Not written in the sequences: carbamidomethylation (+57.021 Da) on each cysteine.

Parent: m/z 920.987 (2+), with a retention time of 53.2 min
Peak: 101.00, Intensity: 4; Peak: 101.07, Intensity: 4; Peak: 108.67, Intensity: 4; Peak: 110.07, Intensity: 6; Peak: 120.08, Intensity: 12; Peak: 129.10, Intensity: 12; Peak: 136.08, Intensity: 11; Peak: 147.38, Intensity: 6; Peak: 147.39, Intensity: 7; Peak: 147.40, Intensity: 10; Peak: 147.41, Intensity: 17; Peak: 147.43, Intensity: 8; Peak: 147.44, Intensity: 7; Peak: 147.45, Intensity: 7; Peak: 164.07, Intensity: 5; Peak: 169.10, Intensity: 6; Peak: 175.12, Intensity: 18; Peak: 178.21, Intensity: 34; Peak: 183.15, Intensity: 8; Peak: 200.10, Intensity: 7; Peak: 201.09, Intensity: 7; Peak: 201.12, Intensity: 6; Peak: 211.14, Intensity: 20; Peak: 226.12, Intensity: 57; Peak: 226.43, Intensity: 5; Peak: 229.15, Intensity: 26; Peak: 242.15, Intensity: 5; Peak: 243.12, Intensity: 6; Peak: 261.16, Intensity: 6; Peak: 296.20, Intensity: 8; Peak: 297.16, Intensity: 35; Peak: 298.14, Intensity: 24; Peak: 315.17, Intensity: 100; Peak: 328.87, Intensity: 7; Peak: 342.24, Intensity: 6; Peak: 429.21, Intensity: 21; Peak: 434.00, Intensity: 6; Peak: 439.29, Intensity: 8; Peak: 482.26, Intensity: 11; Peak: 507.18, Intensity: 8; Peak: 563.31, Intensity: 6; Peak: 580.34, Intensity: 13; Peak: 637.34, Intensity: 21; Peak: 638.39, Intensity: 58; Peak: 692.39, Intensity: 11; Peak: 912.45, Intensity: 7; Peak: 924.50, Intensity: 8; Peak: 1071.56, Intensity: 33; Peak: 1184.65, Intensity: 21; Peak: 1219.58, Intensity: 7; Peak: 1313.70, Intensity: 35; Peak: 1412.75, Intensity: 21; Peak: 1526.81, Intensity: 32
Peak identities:
315.17 y3 +PQA
429.21 y4 +N
201.12 b2 +VT
924.50 b8
1071.56 b9 +F
1184.65 b10 +L
1313.70 b11 +E
1412.75 b12 +V
1526.81 b13 +N
200.10 y2-H2O
201.09 y2-NH3
297.16 y3-H2O
298.14 y3-NH3
296.20 b3-H2O
226.12 internal PQ
242.15 internal IQ
261.16 internal FL
101.07 Q immonium
110.07 H immonium
120.08 F immonium
Assignment: VTLIQMTHFLEVNPQA, very likely, 90%
Formula: C83H133N21O24S
Explained intensity: 54%
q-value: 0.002
Precursor neutral mass: 1839.959 Da
Residues whose order the peaks leave open: V1-T2, L3-H8, P14-A16

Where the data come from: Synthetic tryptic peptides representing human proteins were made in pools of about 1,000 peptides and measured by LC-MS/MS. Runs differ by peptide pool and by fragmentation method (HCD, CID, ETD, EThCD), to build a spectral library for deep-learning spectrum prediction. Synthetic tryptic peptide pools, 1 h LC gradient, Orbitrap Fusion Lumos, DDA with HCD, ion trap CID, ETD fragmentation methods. Sample details: run type: standard; material: synthetic tryptic peptide pool. MS2 fragmentation method: HCD. The peptides are synthetic standards.